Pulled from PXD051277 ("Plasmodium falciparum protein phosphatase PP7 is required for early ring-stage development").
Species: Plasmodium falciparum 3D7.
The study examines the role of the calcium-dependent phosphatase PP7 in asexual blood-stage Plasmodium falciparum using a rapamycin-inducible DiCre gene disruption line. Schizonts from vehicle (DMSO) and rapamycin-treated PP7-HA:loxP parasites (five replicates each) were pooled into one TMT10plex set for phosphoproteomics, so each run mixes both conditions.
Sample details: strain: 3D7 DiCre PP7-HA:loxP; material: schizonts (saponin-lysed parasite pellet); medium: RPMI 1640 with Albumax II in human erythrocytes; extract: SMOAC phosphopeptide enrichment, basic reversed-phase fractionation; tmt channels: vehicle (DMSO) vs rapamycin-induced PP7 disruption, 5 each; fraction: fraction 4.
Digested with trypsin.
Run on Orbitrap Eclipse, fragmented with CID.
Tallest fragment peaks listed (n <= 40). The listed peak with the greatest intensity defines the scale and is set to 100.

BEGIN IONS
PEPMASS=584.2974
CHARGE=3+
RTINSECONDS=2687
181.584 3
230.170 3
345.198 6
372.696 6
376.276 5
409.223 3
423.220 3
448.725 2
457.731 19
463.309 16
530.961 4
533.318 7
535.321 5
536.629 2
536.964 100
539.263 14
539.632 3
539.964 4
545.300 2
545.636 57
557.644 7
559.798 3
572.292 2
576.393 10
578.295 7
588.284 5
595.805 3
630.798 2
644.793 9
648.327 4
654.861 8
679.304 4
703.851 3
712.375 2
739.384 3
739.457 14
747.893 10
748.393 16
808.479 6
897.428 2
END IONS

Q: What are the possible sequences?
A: [TMT6plex]-DNERTS[Phospho]YLSK[TMT6plex] (95%)

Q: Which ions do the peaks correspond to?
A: [(376.28, "y1"), (463.31, "y2"), (576.39, "y3"), (739.46, "y4"), (703.85, "y9++"), (345.20, "b1"), (588.28, "b3"), (372.70, "b4++"), (423.22, "b5++"), (644.79, "b8++"), (808.48, "y5-H3PO4"), (533.32, "y7-H3PO4++"), (654.86, "y9-H3PO4++"), (457.73, "b6-H3PO4++"), (539.26, "b7-H3PO4++"), (595.81, "b8-H3PO4++"), (679.30, "b9-H2O++"), (578.30, "prec-H2O+++"), (230.17, "whole tag")]

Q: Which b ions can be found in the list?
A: b1, b3, b4, b5 and b8.

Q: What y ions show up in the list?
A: y1, y2, y3, y4 and y9.

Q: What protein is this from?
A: HECT-type E3 ubiquitin transferase (PF3D7_0704600, C0H4K6), residues 495 to 504.